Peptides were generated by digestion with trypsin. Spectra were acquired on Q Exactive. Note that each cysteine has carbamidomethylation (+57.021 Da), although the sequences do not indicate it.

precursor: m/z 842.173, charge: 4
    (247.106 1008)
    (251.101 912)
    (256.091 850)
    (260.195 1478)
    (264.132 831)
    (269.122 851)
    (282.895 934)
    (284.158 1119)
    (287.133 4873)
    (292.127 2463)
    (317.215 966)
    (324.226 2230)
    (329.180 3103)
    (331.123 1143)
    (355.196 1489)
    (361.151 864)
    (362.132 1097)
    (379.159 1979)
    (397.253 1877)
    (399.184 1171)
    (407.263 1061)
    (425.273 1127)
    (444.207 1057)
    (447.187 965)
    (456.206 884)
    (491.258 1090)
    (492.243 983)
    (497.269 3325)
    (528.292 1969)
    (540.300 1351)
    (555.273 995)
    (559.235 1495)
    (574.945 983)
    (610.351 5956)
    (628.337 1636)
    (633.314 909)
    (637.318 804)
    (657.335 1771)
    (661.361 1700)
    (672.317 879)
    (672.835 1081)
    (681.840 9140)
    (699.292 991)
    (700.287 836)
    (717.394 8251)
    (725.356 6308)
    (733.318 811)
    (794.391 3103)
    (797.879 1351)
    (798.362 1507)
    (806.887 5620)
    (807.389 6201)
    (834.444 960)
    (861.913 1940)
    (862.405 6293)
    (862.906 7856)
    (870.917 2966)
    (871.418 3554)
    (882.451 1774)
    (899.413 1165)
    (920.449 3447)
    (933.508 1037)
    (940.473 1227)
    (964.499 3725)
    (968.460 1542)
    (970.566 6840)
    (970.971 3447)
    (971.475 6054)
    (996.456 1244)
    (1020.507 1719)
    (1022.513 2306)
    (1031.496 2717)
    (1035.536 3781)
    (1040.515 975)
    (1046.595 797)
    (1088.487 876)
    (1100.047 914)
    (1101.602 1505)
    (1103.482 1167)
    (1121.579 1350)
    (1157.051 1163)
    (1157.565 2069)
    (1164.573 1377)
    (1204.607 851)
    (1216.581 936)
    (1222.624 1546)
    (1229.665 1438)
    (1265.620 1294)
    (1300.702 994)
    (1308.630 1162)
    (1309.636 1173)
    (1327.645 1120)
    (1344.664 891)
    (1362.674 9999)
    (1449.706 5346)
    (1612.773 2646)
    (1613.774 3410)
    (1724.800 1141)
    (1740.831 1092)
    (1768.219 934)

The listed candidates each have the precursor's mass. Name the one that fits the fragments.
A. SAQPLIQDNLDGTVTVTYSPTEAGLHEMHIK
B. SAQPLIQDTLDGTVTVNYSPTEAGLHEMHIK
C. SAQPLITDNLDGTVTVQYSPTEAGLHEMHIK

C (SAQPLITDNLDGTVTVQYSPTEAGLHEMHIK). How many b and y ions match? 20 for A, 20 for B and 26 for C.

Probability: 99%
Annotated peaks: [(251.101, "internal YS"), (260.195, "y2"), (264.132, "internal QY-CO"), (269.122, "b3-H2O"), (287.133, "b3"), (292.127, "internal QY"), (324.226, "internal PLI"), (329.180, "internal TVQ"), (331.123, "internal TDN"), (361.151, "internal QYS-H2O"), (379.159, "internal QYS"), (397.253, "y3"), (399.184, "internal PTEA"), (425.273, "internal PLIT"), (444.207, "internal ITDN"), (456.206, "internal PTEAG"), (492.243, "internal TVQY"), (497.269, "b5"), (528.292, "y4"), (540.300, "internal PLITD"), (610.351, "b6"), (633.314, "y11++"), (657.335, "y5"), (672.835, "y12-H2O++"), (681.840, "y12++"), (725.356, "y13++"), (794.391, "y6"), (797.879, "y14-H2O++"), (806.887, "y14++"), (807.389, "y14++ 13C"), (861.913, "y15-H2O++"), (862.405, "y15-NH3++"), (862.906, "y15-NH3++ 13C"), (870.917, "y15++"), (871.418, "y15++ 13C"), (920.449, "y16++"), (940.473, "b9"), (964.499, "y8"), (970.971, "y17++"), (971.475, "y17++ 13C"), (1020.507, "y18++"), (1035.536, "y9"), (1157.051, "y21++"), (1164.573, "y10"), (1265.620, "y11"), (1308.630, "b13-H2O"), (1309.636, "b13-H2O 13C"), (1344.664, "y12-H2O"), (1362.674, "y12"), (1449.706, "y13"), (1612.773, "y14"), (1613.774, "y14 13C"), (1740.831, "y15")]